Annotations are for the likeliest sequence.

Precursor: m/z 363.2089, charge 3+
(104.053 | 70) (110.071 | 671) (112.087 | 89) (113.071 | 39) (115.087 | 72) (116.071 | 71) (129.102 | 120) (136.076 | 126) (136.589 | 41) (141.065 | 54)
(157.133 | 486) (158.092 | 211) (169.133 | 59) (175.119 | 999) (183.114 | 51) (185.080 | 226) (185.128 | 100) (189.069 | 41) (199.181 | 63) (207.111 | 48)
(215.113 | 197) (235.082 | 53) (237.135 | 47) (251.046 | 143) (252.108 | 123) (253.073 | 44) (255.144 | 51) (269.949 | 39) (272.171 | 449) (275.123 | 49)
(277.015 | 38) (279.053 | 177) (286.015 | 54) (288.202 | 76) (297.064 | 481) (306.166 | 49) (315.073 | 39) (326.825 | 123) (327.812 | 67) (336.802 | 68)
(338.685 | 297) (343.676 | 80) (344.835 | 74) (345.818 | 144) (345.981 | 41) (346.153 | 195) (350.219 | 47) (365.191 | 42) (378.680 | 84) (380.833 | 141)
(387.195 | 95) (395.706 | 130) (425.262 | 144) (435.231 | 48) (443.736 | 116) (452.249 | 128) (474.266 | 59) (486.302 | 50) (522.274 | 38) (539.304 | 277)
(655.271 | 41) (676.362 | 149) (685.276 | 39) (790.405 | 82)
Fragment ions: 175.119 = y1 +R | 288.202 = y2 +L | 425.262 = y3 +H | 539.304 = y4 +N | 676.362 = y5 +H | 338.685 = y5^2+ | 790.405 = y6 +N | 395.706 = y6^2+ | 452.249 = y7^2+ +L | 185.128 = b2 +AL | 158.092 = y1-NH3 | 522.274 = y4-NH3 | 387.195 = y6-NH3^2+ | 443.736 = y7-NH3^2+ | 157.133 = a2 | 252.108 = internal NH | 365.191 = internal LNH | 110.071 = immonium H | 112.087 = immonium R-NH3
Candidates:
1. ALLNHNHLR [99%]
Calculated mass: 1086.6047 Da; Precursor mass error: +0.2 ppm; Matched intensity: 50%; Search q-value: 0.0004; Measured neutral mass: 1086.605 Da; Order not shown by the fragments: A1-L2

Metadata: The protease here was trypsin. MS2 spectra: HCD, acquired on Q Exactive HF.